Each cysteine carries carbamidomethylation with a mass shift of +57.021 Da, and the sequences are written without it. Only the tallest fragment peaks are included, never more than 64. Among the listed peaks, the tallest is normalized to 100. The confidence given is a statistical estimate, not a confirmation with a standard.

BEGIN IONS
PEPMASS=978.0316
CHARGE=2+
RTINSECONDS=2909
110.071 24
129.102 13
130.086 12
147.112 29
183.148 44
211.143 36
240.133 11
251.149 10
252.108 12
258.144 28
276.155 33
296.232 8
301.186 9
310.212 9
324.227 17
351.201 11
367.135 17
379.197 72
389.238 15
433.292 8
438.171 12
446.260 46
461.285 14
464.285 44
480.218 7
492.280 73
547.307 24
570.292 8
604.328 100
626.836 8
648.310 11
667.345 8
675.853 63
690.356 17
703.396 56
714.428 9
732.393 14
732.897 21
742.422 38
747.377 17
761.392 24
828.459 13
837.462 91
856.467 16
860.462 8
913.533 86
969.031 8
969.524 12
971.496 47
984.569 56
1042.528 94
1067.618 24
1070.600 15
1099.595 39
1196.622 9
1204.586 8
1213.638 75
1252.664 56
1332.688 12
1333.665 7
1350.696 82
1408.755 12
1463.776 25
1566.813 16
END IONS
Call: [-17.0265]-QAVPLLHNDAPIVGTGLEK, 99%
Error: -1.9 ppm
Explained intensity: 92%
Backbone bonds with an ion: 16 of 18
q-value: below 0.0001
Protein match: DNA-directed RNA polymerase (rpoB, K4LMZ7)
Residues: 640-658
Stretches of unproven order: Q1-V3
Labelled peaks: y1 147.112, y2 276.155, y3 389.238, y4 446.260, y5 547.307, y6 604.328, y7 703.396, y9 913.533, y10 984.569, y11 1099.595, y12 1213.638, y13 1350.696, y13^2 675.853, y14 1463.776, y14^2 732.393, y16^2 837.462, b4 379.197, b5 492.280, b7 742.422, b8 856.467, b9 971.496, b10 1042.528, b11^2 570.292, b12 1252.664, b12^2 626.836, b14 1408.755, b16 1566.813, y1-18 129.102, y1-17 130.086, y2-18 258.144, y12-17 1196.622, y13-18 1332.688, y13-17 1333.665, y13-17^2 667.345, y16-18^2 828.459, a4 351.201, a5 464.285, a7 714.428, precursor-18^2 969.031, precursor-17^2 969.524, int PL-28 183.148, int PL 211.143, int LH 251.149, int HN 252.108, int VPL 310.212, int PLL 324.227, int HND 367.135, int HNDA 438.171, int PLLH 461.285, int LHND 480.218, int PLLHND 690.356, imm H 110.071, y14^2 M+1 732.897

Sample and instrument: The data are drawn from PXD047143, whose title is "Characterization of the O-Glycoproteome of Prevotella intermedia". Sampled organism(s): Prevotella intermedia ATCC 25611 = DSM 20706. Sample conditions: strain: ATCC 25611. Protein cleavage by trypsin. Spectra were acquired on Orbitrap Fusion Lumos.